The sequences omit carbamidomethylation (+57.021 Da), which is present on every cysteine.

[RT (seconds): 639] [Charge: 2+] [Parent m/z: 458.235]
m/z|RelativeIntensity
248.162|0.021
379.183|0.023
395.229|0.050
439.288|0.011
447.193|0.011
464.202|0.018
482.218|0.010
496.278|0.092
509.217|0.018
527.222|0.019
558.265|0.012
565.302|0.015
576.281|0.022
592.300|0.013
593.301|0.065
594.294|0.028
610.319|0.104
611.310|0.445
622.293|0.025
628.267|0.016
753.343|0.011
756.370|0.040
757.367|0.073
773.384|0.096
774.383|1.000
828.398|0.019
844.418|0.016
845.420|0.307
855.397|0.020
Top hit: AAYNTFTK
Assignment confidence: confident
Close rivals: none
Chemical formula: C42H62N10O13
Order not fixed by the main ion series: T7-K8
Interpreted peaks: 248.162 = y2+, 395.229 = y3+, 496.278 = y4+, 593.301 = y5-NH3+, 610.319 = y5+, 773.384 = y6+, 844.418 = y7+

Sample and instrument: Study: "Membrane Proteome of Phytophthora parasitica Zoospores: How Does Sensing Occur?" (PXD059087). Sample: Phytophthora nicotianae. Conditions of this sample: material: zoospore flagella membrane fraction; time: zoospore stage; medium: V8 liquid medium, then 2% water agar for 7 days, zoospores released in water; extract: membrane-enriched (Mem-PER), SDS-PAGE gel band in-gel tryptic digest. Digest: trypsin. The instrument was timsTOF Pro.